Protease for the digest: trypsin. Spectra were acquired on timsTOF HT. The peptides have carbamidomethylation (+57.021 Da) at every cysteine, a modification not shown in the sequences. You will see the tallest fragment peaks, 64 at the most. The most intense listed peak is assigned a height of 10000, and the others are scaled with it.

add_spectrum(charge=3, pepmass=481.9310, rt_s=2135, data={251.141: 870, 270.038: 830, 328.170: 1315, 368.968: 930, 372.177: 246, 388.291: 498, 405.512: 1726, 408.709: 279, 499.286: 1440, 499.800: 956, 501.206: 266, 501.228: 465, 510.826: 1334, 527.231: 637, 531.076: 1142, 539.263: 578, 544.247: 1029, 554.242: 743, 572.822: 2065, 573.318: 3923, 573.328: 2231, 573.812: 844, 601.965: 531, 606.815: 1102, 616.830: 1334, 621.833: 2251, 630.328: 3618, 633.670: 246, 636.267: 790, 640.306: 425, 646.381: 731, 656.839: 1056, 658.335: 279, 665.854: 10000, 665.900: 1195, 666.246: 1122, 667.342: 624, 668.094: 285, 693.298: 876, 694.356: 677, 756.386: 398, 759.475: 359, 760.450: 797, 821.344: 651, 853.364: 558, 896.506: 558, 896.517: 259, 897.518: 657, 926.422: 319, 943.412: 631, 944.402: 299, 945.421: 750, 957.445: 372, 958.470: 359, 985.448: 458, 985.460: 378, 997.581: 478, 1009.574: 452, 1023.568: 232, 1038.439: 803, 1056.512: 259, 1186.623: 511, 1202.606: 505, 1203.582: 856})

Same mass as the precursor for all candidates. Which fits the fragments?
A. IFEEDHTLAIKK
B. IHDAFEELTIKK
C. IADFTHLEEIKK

Choice C, IADFTHLEEIKK. Matched b and y ions: 4 for A, 3 for B and 10 for C.

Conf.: 99%
Peak labels: 372.177 internal LEE, 388.291 y(3), 499.286 y(8)²⁺, 501.206 internal DFTH, 572.822 y(9)²⁺, 573.328 y(9)²⁺+i, 621.833 y(10)-NH3²⁺, 630.328 y(10)²⁺, 646.381 y(5), 656.839 y(11)-H2O²⁺, 665.854 y(11)²⁺, 759.475 y(6), 896.517 y(7), 997.581 y(8), 1056.512 b(9)